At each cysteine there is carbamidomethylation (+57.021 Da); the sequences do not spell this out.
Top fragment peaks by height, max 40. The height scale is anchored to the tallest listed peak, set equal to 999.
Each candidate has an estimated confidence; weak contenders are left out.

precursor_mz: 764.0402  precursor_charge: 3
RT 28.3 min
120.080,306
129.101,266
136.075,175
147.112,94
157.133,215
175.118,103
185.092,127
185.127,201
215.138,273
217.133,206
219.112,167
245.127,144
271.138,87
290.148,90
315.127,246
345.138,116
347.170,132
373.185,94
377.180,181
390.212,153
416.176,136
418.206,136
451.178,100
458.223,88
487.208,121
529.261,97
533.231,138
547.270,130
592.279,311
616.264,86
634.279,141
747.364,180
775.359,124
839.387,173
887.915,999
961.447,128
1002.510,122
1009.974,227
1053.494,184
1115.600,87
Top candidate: AISPFPGASTGSGGEIRDEGATGR, high, 90%
Modifications: none | Formula: C95H152N30O36 | Calculated monoisotopic mass: 2289.0986 Da | Matched intensity: 39% | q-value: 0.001
Fragment matches: 120.080 [imm F]; 157.133 [a2]; 175.118 [y1]; 185.127 [b2]; 373.185 [FPGA internal]; 775.359 [y16 2+]; 839.387 [y18 2+]; 887.915 [y19 2+]; 961.447 [y20 2+]; 1009.974 [y21 2+]; 1053.494 [y22 2+]

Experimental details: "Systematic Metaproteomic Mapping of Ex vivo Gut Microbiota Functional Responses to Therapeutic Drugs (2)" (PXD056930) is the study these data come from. Recorded for this sample: organism: human gut metagenome; material: feces (ex vivo cultured gut microbiota). Peptides were produced with trypsin as the protease. These are HCD spectra acquired on Orbitrap Exploris 480.